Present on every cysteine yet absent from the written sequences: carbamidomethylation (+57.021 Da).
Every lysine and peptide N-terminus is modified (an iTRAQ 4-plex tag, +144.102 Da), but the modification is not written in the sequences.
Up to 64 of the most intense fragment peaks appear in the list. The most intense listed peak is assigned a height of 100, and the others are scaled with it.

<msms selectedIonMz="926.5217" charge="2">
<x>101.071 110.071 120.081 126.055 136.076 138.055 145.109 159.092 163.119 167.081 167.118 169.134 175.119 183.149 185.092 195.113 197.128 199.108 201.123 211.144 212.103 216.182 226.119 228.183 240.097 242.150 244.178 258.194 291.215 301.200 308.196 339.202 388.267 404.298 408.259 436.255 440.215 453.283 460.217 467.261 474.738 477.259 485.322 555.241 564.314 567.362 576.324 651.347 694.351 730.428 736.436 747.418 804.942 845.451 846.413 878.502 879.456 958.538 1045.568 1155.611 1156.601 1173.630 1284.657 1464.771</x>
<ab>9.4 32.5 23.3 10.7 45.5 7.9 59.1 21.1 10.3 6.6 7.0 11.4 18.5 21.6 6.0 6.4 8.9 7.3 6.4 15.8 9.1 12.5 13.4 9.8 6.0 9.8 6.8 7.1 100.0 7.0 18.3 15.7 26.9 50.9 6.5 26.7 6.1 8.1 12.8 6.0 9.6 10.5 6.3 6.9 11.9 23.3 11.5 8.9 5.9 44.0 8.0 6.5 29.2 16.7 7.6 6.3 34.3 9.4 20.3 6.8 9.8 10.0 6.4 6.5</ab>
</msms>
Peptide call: VPPLQQSLDYYLK [99%]
PTMs: only the fixed ones
Elemental formula: C82[13C]6H138N18[15N]2O23
Monoisotopic mass: 1851.0386 Da
Precursor mass error: -5.2 ppm
Intensity explained: 62%
Backbone bonds with an ion: 10 of 12
Protein match: Carnitine O-acetyltransferase (Crat, P47934)
Species: Mus musculus
Observed mass: 1851.029 Da
Specificity: one end was not made by the enzyme
Order not fixed by the main ion series: P2-L4
Fragment matches: y1 at 291.215 | cleaved tag at 145.109 | y2 at 404.298 | Y immonium at 136.076 | y4 at 730.428 | y12 2+ at 804.942 | internal PPLQ at 436.255 | y3 at 567.362 | internal PL-CO at 183.149 | y7 at 1045.568 | internal PPL at 308.196 | y5 at 845.451 | internal PL at 211.144 | internal PLQ at 339.202 | a1 at 216.182 | internal PPLQQ at 564.314 | y8 at 1173.630 | internal LQ at 242.150 | y8-NH3 at 1156.601 | Q immonium at 101.071 | y6 at 958.538 | y9 2+ at 651.347 | internal PP-CO at 167.118 | internal LDYY at 555.241 | b1 at 244.178 | y8-H2O at 1155.611 | internal SL at 201.123 | internal PP at 195.113 | y9-NH3 at 1284.657 | internal YYL at 440.215 | internal PLQQ at 467.261

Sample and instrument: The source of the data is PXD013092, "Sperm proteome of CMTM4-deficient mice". organism=Mus musculus. Conditions of this sample: material: sperm; itraq mix: Cmtm4 knockout and wild type. The digestion used trypsin. The instrument was Q Exactive.